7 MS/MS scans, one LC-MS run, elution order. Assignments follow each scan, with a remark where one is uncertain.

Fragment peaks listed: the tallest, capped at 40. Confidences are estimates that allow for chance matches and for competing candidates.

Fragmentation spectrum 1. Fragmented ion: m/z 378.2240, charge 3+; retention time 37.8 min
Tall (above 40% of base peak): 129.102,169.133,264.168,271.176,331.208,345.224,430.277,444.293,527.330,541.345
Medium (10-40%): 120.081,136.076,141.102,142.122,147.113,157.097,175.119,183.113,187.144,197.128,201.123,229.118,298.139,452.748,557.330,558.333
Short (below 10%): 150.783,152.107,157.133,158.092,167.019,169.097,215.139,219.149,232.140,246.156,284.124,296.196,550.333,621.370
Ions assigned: no assignments
Proposed sequence: unknown
Observed mass: 1131.650 Da

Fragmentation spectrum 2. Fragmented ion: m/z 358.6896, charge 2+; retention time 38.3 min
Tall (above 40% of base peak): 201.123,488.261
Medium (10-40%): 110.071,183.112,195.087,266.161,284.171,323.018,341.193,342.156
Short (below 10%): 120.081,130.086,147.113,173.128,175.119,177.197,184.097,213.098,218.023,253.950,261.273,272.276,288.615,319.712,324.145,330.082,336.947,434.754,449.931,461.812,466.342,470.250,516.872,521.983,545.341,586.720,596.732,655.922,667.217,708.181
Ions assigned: no assignments
Proposed sequence: unassigned
Observed mass: 715.365 Da

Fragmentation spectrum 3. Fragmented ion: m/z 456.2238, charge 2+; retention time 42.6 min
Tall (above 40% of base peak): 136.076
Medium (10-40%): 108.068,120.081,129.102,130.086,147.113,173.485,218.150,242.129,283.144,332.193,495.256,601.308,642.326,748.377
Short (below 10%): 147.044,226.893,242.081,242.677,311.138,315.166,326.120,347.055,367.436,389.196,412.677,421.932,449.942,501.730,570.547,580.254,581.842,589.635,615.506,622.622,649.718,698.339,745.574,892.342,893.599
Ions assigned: y1 147.113 | y2 218.150 | y4 332.193 | b5 580.254 | y1-H2O 129.102 | y1-NH3 130.086 | y4-NH3 315.166
Proposed sequence: HGNRDGGAK
Confidence: 0.45
Observed mass: 910.433 Da

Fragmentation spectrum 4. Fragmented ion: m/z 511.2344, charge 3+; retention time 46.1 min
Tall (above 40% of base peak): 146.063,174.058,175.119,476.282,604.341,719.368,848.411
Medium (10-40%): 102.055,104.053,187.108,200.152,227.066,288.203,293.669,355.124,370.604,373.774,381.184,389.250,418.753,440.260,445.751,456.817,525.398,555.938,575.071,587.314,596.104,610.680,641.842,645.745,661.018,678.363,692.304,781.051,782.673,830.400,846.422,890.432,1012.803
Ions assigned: no assignments
Proposed sequence: none found
Observed mass: 1530.681 Da

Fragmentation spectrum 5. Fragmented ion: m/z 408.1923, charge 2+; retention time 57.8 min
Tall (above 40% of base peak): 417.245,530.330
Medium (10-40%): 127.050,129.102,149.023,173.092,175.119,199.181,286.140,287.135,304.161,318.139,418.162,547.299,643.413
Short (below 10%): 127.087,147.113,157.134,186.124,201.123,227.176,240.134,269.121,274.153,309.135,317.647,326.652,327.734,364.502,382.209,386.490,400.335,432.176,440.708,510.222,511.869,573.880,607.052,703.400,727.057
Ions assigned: no assignments
Proposed sequence: unassigned
Observed mass: 814.370 Da

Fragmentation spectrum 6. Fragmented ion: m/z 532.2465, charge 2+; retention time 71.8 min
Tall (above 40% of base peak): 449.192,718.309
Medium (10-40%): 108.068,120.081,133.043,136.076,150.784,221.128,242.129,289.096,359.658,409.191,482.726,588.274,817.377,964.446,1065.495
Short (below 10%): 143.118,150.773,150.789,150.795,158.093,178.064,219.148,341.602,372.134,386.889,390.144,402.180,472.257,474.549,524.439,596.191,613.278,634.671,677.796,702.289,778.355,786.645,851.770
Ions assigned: no assignments
Proposed sequence: unassigned
Observed mass: 1062.478 Da

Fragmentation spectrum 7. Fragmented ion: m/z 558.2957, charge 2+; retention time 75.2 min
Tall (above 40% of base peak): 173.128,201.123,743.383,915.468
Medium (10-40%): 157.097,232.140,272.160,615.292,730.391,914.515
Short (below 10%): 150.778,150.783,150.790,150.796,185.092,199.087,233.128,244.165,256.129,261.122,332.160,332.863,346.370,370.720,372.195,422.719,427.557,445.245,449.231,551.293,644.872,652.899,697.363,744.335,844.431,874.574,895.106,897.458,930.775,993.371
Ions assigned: no assignments
Proposed sequence: not identified
Observed mass: 1114.577 Da

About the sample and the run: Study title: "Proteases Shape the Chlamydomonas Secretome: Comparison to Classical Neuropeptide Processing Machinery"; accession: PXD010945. Species of origin: Chlamydomonas reinhardtii. Sample conditions: material: soluble secretome of mating gametes; extract: SDS-PAGE gel slice, tryptic digest. The digest was prepared with trypsin. MS instrument: Orbitrap Fusion.